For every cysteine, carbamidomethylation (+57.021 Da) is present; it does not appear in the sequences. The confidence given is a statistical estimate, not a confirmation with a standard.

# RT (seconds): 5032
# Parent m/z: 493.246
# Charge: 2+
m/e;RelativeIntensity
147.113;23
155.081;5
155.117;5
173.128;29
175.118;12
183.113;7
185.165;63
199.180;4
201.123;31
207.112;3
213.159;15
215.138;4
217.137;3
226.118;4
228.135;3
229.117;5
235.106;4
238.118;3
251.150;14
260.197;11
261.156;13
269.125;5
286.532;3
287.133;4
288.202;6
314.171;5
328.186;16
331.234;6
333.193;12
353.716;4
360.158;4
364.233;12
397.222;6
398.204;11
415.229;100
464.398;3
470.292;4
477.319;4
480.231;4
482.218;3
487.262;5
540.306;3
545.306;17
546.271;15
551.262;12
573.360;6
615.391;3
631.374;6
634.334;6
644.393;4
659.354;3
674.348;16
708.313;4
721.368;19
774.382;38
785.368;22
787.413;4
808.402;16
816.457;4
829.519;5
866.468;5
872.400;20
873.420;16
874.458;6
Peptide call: LSSFAM[Oxidation]WK
Match confidence: 70%
Alternatives: ISSFAM[Oxidation]WK - 25%
Leucine and isoleucine cannot be told apart here.
Precursor neutral mass: 984.477 Da
Ions assigned (first sequence): 147.113: y1, 333.193: y2, 480.231: y3, 551.262: y4, 785.368: y6, 872.400: y7, 201.123: b2, 634.334: y5-64, 721.368: y6-64, 808.402: y7-64, 183.113: b2-18, 173.128: a2
Likely interfering peptide: LVDLMPGNK [z=2] - 213.159: b2, 261.156: y2, 328.186: b3, 415.229: y4, 546.271: y5, 659.354: y6, 774.382: y7

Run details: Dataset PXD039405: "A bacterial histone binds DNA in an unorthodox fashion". The digestion used trypsin. Method used for fragmentation: HCD.